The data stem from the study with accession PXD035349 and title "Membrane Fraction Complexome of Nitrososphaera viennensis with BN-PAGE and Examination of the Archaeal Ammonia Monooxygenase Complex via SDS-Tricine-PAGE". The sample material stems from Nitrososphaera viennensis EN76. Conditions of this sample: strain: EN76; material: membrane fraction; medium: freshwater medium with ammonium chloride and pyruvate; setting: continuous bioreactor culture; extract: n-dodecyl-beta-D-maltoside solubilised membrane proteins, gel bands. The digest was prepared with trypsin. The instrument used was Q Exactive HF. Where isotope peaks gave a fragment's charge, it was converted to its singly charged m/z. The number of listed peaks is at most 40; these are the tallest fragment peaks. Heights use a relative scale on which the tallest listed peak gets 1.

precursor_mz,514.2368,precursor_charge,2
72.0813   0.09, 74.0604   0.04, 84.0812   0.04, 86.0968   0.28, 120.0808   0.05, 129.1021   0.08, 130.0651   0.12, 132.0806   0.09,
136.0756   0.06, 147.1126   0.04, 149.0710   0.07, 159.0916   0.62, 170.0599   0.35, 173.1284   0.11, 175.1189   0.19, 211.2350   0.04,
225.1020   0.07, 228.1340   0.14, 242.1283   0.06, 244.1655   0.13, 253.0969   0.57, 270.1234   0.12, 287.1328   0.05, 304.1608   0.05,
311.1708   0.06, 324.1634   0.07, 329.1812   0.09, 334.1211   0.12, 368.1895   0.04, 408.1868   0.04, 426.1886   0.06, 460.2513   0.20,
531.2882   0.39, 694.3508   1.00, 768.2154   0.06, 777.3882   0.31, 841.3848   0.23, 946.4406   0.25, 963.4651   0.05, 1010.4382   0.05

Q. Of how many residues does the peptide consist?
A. Residue count: 8.

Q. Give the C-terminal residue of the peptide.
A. R, that is, arginine.

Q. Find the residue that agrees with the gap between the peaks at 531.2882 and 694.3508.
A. Observed 163.0626, residue mass 163.0633, matched to tyrosine (Y).

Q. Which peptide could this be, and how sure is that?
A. WM(+15.99)YAGVER, 99%

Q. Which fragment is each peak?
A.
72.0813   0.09 imm. V, 74.0604   0.04 ?, 84.0812   0.04 ?, 86.0968   0.28 ?, 120.0808   0.05 ?, 129.1021   0.08 ?, 130.0651   0.12 ?, 132.0806   0.09 ?,
136.0756   0.06 imm. Y, 147.1126   0.04 ?, 149.0710   0.07 ?, 159.0916   0.62 imm. W, 170.0599   0.35 ?, 173.1284   0.11 ?, 175.1189   0.19 y1, 211.2350   0.04 ?,
225.1020   0.07 ?, 228.1340   0.14 AGV internal, 242.1283   0.06 ?, 244.1655   0.13 ?, 253.0969   0.57 ?, 270.1234   0.12 b2-CH4SO, 287.1328   0.05 y2-NH3, 304.1608   0.05 y2,
311.1708   0.06 ?, 324.1634   0.07 ?, 329.1812   0.09 ?, 334.1211   0.12 b2, 368.1895   0.04 ?, 408.1868   0.04 ?, 426.1886   0.06 ?, 460.2513   0.20 y4,
531.2882   0.39 y5, 694.3508   1.00 y6, 768.2154   0.06 ?, 777.3882   0.31 y7-CH4SO, 841.3848   0.23 y7, 946.4406   0.25 ?, 963.4651   0.05 ?, 1010.4382   0.05 ?

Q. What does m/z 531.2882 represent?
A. The ion at m/z 531.2882 is y5, corresponding to the last 5 residues (AGVER), charge 1+.

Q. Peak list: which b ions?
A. b2.